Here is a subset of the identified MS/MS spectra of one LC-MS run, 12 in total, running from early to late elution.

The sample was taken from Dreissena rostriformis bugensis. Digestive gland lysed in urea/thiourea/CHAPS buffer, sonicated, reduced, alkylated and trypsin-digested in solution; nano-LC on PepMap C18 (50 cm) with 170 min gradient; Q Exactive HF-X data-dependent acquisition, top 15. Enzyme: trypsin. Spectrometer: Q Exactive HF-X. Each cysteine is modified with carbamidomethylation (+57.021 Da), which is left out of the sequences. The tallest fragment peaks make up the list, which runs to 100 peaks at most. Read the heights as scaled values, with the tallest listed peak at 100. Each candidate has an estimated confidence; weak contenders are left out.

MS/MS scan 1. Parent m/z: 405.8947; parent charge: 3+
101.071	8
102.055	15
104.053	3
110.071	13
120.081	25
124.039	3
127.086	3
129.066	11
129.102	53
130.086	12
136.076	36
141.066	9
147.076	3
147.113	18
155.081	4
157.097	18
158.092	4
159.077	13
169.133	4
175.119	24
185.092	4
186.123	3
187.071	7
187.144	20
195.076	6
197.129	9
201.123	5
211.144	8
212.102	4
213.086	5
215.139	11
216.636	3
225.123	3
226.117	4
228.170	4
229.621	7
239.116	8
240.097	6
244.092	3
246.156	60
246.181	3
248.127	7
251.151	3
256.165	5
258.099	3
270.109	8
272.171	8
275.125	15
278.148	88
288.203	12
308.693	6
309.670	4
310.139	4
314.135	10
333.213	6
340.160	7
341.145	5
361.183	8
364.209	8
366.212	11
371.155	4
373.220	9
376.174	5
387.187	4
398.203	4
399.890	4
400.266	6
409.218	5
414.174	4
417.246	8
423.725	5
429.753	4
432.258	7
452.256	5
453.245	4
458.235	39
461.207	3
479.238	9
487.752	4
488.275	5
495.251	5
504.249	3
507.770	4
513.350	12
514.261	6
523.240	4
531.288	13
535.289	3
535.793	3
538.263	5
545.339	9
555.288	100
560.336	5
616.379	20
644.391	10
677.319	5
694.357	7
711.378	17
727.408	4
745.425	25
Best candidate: QQTLEAIREK - 99%
Peak labels: 101.071 -> a1, 102.055 -> Imm-E, 129.102 -> y1-18, 130.086 -> y1-17, 147.113 -> y1, 239.116 -> b2-18, 240.097 -> b2-17, 308.693 -> y5(2+), 340.160 -> b3-18, 341.145 -> b3-17, 364.209 -> y6-18(2+), 373.220 -> y6(2+), 399.890 -> precursor-18(3+), 429.753 -> y7(2+), 432.258 -> y3, 453.245 -> b4-18, 535.289 -> b9(2+), 535.793 -> y9-17(2+), 545.339 -> y4, 616.379 -> y5, 727.408 -> y6-18, 745.425 -> y6

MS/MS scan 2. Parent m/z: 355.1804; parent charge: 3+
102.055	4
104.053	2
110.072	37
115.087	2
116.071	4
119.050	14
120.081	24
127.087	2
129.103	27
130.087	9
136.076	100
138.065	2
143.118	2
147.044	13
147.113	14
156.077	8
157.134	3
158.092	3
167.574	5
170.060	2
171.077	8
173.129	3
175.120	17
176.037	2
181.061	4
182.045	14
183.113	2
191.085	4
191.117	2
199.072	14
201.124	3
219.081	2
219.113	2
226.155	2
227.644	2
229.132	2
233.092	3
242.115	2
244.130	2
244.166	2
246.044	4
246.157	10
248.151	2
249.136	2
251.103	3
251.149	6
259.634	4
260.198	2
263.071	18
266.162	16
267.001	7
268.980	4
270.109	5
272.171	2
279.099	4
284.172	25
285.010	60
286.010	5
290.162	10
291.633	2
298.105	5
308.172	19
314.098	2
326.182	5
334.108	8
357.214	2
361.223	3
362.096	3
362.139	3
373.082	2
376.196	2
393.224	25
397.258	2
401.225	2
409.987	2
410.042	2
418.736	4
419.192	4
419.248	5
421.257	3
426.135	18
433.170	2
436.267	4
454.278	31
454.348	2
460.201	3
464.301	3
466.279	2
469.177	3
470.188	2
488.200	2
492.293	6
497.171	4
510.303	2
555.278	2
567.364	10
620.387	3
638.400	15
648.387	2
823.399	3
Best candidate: YDM[+15.9949]AIGLHK - 99%
Peak labels: 104.053 -> Imm-M, 110.072 -> Imm-H, 129.103 -> y1-18, 130.087 -> y1-17, 136.076 -> Imm-Y, 147.113 -> y1, 227.644 -> y4(2+), 251.103 -> a2, 266.162 -> y2-18, 279.099 -> b2, 284.172 -> y2, 308.172 -> GLH internal, 334.108 -> DM[+15.9949]A internal, 361.223 -> y7-64(2+), 362.139 -> b3-64, 393.224 -> y7(2+), 397.258 -> y3, 421.257 -> IGLH internal, 426.135 -> b3, 436.267 -> y4-18, 454.278 -> y4, 469.177 -> a4, 497.171 -> b4, 567.364 -> y5, 638.400 -> y6

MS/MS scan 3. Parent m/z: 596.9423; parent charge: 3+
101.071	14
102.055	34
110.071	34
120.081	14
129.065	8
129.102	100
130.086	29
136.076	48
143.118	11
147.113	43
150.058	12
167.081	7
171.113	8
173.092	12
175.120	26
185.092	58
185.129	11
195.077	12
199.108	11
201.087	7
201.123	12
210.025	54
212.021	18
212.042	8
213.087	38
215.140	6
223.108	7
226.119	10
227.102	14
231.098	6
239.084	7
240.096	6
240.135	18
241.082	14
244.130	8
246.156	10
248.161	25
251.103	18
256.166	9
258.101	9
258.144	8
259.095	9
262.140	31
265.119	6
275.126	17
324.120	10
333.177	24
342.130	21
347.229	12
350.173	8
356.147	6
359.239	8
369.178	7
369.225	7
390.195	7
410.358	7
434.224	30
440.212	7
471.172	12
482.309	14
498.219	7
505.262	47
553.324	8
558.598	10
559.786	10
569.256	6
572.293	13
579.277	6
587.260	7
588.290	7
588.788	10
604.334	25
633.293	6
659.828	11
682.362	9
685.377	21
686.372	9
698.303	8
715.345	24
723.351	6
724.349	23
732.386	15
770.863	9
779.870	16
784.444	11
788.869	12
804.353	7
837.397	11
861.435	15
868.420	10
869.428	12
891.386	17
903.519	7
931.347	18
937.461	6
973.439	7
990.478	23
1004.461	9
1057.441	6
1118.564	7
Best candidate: DPEEAEKEEQVATADK - 99%
Peak labels: 101.071 -> Imm-Q, 102.055 -> Imm-E, 129.102 -> y1-18, 130.086 -> y1-17, 147.113 -> y1, 185.092 -> a2, 195.077 -> b2-18, 213.087 -> b2, 244.130 -> y2-18, 262.140 -> y2, 324.120 -> b3-18, 333.177 -> y3, 342.130 -> b3, 356.147 -> PEE internal, 434.224 -> y4, 471.172 -> b4, 505.262 -> y5, 558.598 -> y15(3+), 559.786 -> y10(2+), 604.334 -> y6, 659.828 -> y12(2+), 715.345 -> y13-18(2+), 724.349 -> y13(2+), 732.386 -> y7, 779.870 -> y14-18(2+), 788.869 -> y14(2+), 837.397 -> y15(2+), 861.435 -> y8, 973.439 -> y9-17, 990.478 -> y9, 1057.441 -> b9, 1118.564 -> y10

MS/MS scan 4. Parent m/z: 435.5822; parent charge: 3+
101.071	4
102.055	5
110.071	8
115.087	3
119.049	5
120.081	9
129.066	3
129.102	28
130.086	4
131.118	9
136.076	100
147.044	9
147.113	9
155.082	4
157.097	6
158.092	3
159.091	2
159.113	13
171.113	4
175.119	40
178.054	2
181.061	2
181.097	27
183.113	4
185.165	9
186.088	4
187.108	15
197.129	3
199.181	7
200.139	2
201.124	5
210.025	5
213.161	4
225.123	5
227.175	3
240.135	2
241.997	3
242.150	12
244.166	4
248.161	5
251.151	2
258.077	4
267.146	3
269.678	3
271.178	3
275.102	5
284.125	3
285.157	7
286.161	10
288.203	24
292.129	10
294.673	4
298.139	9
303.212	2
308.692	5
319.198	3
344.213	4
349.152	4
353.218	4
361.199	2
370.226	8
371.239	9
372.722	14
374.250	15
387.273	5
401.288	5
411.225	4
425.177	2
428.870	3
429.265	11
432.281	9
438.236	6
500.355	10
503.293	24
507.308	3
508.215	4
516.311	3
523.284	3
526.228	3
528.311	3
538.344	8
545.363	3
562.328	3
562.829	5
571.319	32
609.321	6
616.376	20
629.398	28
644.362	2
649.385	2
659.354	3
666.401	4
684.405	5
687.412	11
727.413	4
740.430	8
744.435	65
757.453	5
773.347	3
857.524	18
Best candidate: YQGVIGALEAKR - 99%
Peak labels: 101.071 -> Imm-Q, 102.055 -> Imm-E, 129.066 -> GA internal, 129.102 -> GV-28 internal, 136.076 -> Imm-Y, 157.097 -> GV internal, 158.092 -> y1-17, 171.113 -> IG internal, 175.119 -> y1, 185.165 -> VI-28 internal, 186.088 -> QG internal, 200.139 -> AK internal, 213.161 -> VI internal, 242.150 -> IGA internal, 275.102 -> b2-17, 285.157 -> QGV internal, 292.129 -> b2, 303.212 -> y2, 308.692 -> y5(2+), 344.213 -> y6(2+), 349.152 -> b3, 372.722 -> y7(2+), 374.250 -> y3, 429.265 -> y8(2+), 503.293 -> y4, 507.308 -> y10(2+), 562.328 -> y11-18(2+), 562.829 -> y11-17(2+), 616.376 -> y5, 687.412 -> y6, 727.413 -> y7-17, 744.435 -> y7, 857.524 -> y8

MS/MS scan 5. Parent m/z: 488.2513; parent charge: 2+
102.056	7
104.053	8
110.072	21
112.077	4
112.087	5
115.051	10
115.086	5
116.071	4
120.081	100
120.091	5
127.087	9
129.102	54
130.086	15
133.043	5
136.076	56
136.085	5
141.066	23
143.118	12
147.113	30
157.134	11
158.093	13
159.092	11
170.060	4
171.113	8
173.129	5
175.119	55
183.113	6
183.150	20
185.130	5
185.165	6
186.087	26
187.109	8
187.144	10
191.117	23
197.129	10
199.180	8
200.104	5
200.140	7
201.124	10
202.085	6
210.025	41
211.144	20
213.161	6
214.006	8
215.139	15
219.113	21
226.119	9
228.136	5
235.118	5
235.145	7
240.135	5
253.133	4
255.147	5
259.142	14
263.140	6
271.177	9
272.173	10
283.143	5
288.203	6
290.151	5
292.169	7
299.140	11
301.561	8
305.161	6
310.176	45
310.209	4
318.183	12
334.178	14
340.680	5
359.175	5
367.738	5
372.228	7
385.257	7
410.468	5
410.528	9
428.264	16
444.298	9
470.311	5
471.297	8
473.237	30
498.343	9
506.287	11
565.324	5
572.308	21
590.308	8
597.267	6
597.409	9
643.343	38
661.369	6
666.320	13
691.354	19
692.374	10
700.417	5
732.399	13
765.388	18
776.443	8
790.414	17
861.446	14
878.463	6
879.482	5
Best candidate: GGAFAVYYK - 99%
Peak labels: 115.051 -> b2, 120.081 -> Imm-F, 129.102 -> y1-18, 130.086 -> y1-17, 136.076 -> Imm-Y, 147.113 -> y1, 158.093 -> a3, 186.087 -> b3, 290.151 -> AFA internal, 310.176 -> y2, 318.183 -> FAV internal, 334.178 -> AVY internal, 473.237 -> y3, 572.308 -> y4, 643.343 -> y5, 666.320 -> b7, 790.414 -> y6, 861.446 -> y7

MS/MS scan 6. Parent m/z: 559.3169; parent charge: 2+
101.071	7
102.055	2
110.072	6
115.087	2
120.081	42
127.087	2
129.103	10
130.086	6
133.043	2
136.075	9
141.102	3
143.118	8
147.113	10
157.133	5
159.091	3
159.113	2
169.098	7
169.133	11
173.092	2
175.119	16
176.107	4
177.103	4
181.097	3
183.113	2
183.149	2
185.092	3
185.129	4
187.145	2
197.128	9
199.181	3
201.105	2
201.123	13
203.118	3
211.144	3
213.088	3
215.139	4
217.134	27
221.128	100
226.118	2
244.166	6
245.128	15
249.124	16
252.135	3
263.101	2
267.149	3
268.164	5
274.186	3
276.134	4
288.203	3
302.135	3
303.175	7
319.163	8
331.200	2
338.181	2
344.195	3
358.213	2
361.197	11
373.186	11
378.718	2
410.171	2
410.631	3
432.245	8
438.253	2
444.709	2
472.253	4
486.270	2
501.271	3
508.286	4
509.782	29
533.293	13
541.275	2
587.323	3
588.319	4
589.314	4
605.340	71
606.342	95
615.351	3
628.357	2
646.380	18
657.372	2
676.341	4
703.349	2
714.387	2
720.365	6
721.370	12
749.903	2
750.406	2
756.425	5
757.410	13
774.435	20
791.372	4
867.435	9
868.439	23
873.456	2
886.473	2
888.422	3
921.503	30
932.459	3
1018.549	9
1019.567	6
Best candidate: VPFQLTLGDK - 99%
Peak labels: 101.071 -> Imm-Q, 120.081 -> Imm-F, 129.103 -> y1-18, 130.086 -> y1-17, 147.113 -> y1, 169.133 -> a2, 197.128 -> b2, 267.149 -> y5(2+), 302.135 -> y3-17, 319.163 -> y3, 344.195 -> b3, 373.186 -> PFQ internal, 378.718 -> y7-18(2+), 432.245 -> y4, 472.253 -> b4, 486.270 -> PFQL internal, 501.271 -> y9-17(2+), 509.782 -> y9(2+), 533.293 -> y5, 646.380 -> y6, 756.425 -> y7-18, 757.410 -> y7-17, 774.435 -> y7, 921.503 -> y8, 1018.549 -> y9
Likely also present: TFFDPAVYR (2+, m/z 558.28): 175.119 -> y1, 249.124 -> b2, 338.181 -> y2, 508.286 -> y4, 605.340 -> y5, 720.365 -> y6, 867.435 -> y7

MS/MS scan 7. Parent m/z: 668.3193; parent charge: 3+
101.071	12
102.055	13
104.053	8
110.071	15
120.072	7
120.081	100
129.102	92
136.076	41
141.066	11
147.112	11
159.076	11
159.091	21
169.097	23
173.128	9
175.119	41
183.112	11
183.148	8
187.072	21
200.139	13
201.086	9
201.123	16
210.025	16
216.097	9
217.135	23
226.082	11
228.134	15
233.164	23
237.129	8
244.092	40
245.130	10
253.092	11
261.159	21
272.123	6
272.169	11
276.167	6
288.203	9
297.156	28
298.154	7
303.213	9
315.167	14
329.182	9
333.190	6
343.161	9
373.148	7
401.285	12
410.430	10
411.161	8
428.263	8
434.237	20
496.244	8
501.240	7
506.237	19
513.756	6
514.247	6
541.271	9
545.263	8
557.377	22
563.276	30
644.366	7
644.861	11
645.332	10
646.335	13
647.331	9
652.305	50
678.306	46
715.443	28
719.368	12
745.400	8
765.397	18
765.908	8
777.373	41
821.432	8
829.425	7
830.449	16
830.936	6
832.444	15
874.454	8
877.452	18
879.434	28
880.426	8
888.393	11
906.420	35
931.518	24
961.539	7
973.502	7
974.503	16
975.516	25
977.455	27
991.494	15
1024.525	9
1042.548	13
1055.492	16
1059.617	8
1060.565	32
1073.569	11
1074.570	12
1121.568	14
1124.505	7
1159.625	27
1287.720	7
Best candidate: DHASIQINFAEVDETTGR - 99%
Peak labels: 101.071 -> Imm-Q, 102.055 -> Imm-E, 110.071 -> Imm-H, 120.081 -> Imm-F, 175.119 -> y1, 253.092 -> b2, 329.182 -> SIQ internal, 333.190 -> y3, 411.161 -> b4, 434.237 -> y4, 506.237 -> b5-18, 513.756 -> b9(2+), 545.263 -> y5-18, 563.276 -> y5, 652.305 -> b6, 678.306 -> y6, 765.397 -> b7, 777.373 -> y7, 879.434 -> b8, 888.393 -> y8-18, 906.420 -> y8, 977.455 -> y9, 1124.505 -> y10

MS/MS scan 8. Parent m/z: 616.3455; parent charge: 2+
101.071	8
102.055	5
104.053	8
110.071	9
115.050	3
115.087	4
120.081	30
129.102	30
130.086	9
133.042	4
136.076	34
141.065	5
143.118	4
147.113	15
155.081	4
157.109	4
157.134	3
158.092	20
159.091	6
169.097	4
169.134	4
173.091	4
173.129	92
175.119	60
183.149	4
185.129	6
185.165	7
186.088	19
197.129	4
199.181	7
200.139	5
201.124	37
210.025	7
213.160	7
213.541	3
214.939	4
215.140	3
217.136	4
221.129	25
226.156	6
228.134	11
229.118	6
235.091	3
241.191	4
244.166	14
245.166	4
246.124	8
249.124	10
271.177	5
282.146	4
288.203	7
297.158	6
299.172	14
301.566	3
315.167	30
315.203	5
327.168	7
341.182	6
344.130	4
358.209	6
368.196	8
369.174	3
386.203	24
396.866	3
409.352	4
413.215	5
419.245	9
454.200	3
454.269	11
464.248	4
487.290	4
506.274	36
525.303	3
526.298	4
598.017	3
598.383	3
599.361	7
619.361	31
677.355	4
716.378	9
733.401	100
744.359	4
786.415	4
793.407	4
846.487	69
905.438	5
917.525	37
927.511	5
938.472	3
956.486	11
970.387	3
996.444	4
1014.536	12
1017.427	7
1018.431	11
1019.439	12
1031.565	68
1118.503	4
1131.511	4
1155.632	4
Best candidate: SLNALNLSMIR - 99%
Peak labels: 104.053 -> Imm-M, 157.109 -> y1-18, 157.134 -> AL-28 internal, 158.092 -> y1-17, 173.129 -> a2, 175.119 -> y1, 185.129 -> AL internal, 186.088 -> NA internal, 200.139 -> LN-28 internal, 201.124 -> b2, 228.134 -> LN internal, 271.177 -> y2-17, 288.203 -> y2, 297.158 -> b3-18, 299.172 -> LNA internal, 315.167 -> b3, 358.209 -> a4, 368.196 -> b4-18, 369.174 -> b4-17, 386.203 -> b4, 413.215 -> NALN internal, 419.245 -> y3, 506.274 -> y4, 619.361 -> y5, 716.378 -> y6-17, 733.401 -> y6, 846.487 -> y7, 917.525 -> y8, 1014.536 -> y9-17, 1031.565 -> y9

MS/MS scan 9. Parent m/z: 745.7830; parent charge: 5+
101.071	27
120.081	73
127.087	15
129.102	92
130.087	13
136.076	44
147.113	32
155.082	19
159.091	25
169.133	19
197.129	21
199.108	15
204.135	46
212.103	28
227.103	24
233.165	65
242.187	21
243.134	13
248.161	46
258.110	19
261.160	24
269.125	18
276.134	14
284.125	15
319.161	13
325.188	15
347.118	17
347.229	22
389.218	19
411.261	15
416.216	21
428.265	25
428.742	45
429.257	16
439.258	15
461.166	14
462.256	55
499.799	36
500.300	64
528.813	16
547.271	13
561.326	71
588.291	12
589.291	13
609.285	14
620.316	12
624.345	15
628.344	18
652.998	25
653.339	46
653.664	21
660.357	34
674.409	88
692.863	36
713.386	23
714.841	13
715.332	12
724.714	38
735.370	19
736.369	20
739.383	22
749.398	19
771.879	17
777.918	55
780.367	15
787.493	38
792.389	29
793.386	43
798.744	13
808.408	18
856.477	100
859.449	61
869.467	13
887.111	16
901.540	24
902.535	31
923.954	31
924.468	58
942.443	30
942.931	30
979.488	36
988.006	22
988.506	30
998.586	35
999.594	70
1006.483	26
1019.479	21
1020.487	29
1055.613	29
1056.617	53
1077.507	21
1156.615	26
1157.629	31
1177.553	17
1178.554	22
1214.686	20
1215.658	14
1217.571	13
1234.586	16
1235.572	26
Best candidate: DFEDNRIPRDEWPNVKPTLVYGQVPVLEVDGK - 90%
Peak labels: 101.071 -> Imm-Q, 120.081 -> Imm-F, 129.102 -> y1-18, 130.087 -> y1-17, 136.076 -> Imm-Y, 147.113 -> y1, 159.091 -> Imm-W, 204.135 -> y2, 319.161 -> y3, 428.742 -> y8(2+), 547.271 -> y5, 660.357 -> y6, 856.477 -> y8, 942.443 -> b15(2+), 1006.483 -> b16(2+)

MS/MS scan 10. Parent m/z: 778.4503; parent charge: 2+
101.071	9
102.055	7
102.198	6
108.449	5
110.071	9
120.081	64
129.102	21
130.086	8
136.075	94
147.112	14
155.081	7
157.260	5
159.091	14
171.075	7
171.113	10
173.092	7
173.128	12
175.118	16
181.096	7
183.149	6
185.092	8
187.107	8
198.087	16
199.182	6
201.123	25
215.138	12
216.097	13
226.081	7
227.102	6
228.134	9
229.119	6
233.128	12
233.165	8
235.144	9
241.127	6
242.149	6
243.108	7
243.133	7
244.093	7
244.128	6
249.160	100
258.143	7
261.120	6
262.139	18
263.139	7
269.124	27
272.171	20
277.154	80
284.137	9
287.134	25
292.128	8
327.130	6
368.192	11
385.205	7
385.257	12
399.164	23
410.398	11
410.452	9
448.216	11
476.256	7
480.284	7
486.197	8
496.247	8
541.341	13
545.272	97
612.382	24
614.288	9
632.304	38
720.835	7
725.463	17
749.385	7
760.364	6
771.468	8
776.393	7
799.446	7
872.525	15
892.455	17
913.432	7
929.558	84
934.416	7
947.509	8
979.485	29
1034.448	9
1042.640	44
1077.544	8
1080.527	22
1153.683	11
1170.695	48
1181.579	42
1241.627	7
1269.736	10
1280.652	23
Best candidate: GGTAVQLGFIAGVIPR - 99%
Peak labels: 101.071 -> Imm-Q, 120.081 -> Imm-F, 175.118 -> y1, 198.087 -> b3-18, 216.097 -> b3, 228.134 -> AGV internal, 242.149 -> IAG internal, 269.124 -> b4-18, 272.171 -> y2, 287.134 -> b4, 368.192 -> b5-18, 385.257 -> y3, 496.247 -> b6-18, 541.341 -> y5, 612.382 -> y6, 725.463 -> y7, 872.525 -> y8, 929.558 -> y9, 1042.640 -> y10, 1153.683 -> y11-17, 1170.695 -> y11
Likely also present: LYVTTSLFSPWDK (2+, m/z 778.90): 147.112 -> y1, 262.139 -> y2, 277.154 -> b2, 448.216 -> y3, 545.272 -> y4, 632.304 -> y5, 892.455 -> y7, 979.485 -> y8, 1080.527 -> y9, 1181.579 -> y10, 1280.652 -> y11

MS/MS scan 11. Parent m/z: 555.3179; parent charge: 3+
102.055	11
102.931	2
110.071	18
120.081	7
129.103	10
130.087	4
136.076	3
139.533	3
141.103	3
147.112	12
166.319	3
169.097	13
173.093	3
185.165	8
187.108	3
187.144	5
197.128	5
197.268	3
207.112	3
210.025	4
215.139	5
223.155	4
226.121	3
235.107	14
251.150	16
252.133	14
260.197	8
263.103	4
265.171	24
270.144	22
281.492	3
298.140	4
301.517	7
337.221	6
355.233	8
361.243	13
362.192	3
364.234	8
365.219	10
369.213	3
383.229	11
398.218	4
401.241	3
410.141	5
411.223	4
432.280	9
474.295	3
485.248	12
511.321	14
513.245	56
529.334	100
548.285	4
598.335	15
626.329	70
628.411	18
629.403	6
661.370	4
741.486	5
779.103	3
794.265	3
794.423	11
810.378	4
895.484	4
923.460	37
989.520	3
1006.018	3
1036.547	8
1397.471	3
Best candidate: DFLHLPAEIVPATLK - 99%
Peak labels: 102.055 -> Imm-E, 110.071 -> Imm-H, 120.081 -> Imm-F, 129.103 -> y1-18, 130.087 -> y1-17, 141.103 -> PA-28 internal, 147.112 -> y1, 169.097 -> PA internal, 173.093 -> AT internal, 187.144 -> TL-28 internal, 197.128 -> VP internal, 215.139 -> TL internal, 223.155 -> LH-28 internal, 235.107 -> a2, 251.150 -> LH internal, 252.133 -> PAT-18 internal, 260.197 -> y2, 263.103 -> b2, 265.171 -> y5(2+), 270.144 -> PAT internal, 298.140 -> PAE internal, 361.243 -> y3, 362.192 -> b6(2+), 364.234 -> LHL internal, 369.213 -> VPAT internal, 383.229 -> PATL internal, 398.218 -> FLH internal, 411.223 -> LPAE internal, 432.280 -> y4, 485.248 -> a4, 511.321 -> y5-18, 513.245 -> b4, 529.334 -> y5, 598.335 -> a5, 626.329 -> b5, 628.411 -> y6, 741.486 -> y7, 794.423 -> b7, 923.460 -> b8, 1036.547 -> b9

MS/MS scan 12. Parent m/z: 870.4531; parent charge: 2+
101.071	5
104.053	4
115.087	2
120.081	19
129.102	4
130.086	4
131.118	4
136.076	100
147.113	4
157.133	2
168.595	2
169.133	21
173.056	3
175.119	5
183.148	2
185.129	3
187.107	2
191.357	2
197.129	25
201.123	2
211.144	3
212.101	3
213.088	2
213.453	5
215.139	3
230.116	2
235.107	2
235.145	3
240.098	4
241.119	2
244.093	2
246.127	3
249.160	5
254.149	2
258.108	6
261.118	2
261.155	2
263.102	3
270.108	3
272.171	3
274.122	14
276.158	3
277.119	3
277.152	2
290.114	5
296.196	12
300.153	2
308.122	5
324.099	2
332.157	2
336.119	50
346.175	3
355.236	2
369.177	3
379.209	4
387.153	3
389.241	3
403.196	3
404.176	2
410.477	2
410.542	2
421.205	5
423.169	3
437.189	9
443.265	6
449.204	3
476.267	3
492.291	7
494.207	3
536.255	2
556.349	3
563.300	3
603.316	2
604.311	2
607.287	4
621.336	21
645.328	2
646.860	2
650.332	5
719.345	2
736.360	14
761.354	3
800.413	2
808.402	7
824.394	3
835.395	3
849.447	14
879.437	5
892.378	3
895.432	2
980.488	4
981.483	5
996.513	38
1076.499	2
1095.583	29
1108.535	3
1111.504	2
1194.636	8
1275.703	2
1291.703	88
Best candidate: GDYLPVVFIDELGFR - 99%
Peak labels: 120.081 -> Imm-F, 136.076 -> Imm-Y, 169.133 -> PV-28 internal, 173.056 -> b2, 175.119 -> y1, 183.148 -> LP-28 internal, 197.129 -> PV internal, 211.144 -> LP internal, 249.160 -> YL-28 internal, 277.152 -> YL internal, 296.196 -> PVV internal, 300.153 -> ELG internal, 308.122 -> a3, 336.119 -> b3, 379.209 -> y3, 421.205 -> a4, 443.265 -> PVVF internal, 449.204 -> b4, 492.291 -> y4, 556.349 -> PVVFI internal, 604.311 -> y5-17, 621.336 -> y5, 645.328 -> b6, 736.360 -> y6, 849.447 -> y7, 996.513 -> y8, 1095.583 -> y9, 1291.703 -> y11
Likely also present: LCYVALDFEQEMQTAASSSSLEK (3+, m/z 869.73): 147.113 -> y1, 274.122 -> b2, 389.241 -> y3, 437.189 -> b3, 536.255 -> b4, 563.300 -> y5, 607.287 -> b5, 650.332 -> y6, 808.402 -> y8, 879.437 -> y9, 980.488 -> y10